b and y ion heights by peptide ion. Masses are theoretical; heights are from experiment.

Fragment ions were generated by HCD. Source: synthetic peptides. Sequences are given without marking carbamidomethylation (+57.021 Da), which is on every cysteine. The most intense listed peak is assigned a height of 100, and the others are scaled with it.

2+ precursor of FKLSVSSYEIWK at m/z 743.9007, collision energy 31
147.113: 55 <y1>; 276.171: 77 <b2>; 333.192: 52 <y2>;
389.255: 53 <b3>; 446.276: 18 <y3>; 476.287: 29 <b4>;
575.319: 14 <y4>; 662.387: 14 <b6>; 670.366: 29 <y11(2+)>;
738.382: 12 <y5>; 825.414: 20 <y6>; 912.446: 64 <y7>;
1011.515: 27 <y8>; 1041.525: 13 <b9>; 1098.547: 100 <y9>;
1154.609: 8 <b10>; 1211.631: 95 <y10>

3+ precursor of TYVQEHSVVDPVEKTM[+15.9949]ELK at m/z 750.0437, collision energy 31
147.113: 38 <y1>; 260.197: 22 <y2>; 265.118: 58 <b2>;
545.794: 100 <y9(2+)>; 603.308: 18 <y10(2+)>; 628.301: 15 <b11(2+)>;
637.323: 21 <y5>; 758.347: 19 <b6>; 765.417: 17 <y6>;
814.422: 22 <y14(2+)>; 845.379: 11 <b7>; 894.460: 57 <y7>;
992.506: 25 <y17(2+)>; 1043.516: 21 <b9>; 1090.581: 21 <y9>;
1158.543: 64 <b10>; 1205.608: 10 <y10>

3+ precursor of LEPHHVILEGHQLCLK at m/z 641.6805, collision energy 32
147.113: 60 <y1>; 243.134: 48 <b2>; 260.197: 21 <y2>;
399.718: 21 <y6(2+)>; 420.228: 24 <y3>; 428.229: 28 <y7(2+)>;
533.312: 25 <y4>; 661.370: 27 <y5>; 713.373: 34 <b6>;
723.898: 100 <y12(2+)>; 798.429: 23 <y6>; 832.422: 20 <b14(2+)>;
840.954: 51 <y14(2+)>; 984.493: 21 <y8>; 1097.577: 28 <y9>;
1210.661: 41 <y10>

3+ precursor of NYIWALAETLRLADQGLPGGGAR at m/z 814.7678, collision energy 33
175.119: 22 <y1>; 257.640: 7 <y6(2+)>; 278.114: 86 <b2>;
303.178: 12 <y3>; 360.199: 13 <y4>; 391.198: 70 <b3>;
514.273: 61 <y6>; 577.277: 12 <b4>; 648.314: 10 <b5>;
684.379: 15 <y8>; 690.889: 9 <y14(2+)>; 741.413: 18 <y15(2+)>;
805.934: 25 <y16(2+)>; 812.437: 49 <y9>; 815.933: 54 <b14(2+)>;
841.453: 47 <y17(2+)>; 897.995: 39 <y18(2+)>; 927.464: 14 <y10>;
933.513: 57 <y19(2+)>; 1026.553: 100 <y20(2+)>; 1083.095: 24 <y21(2+)>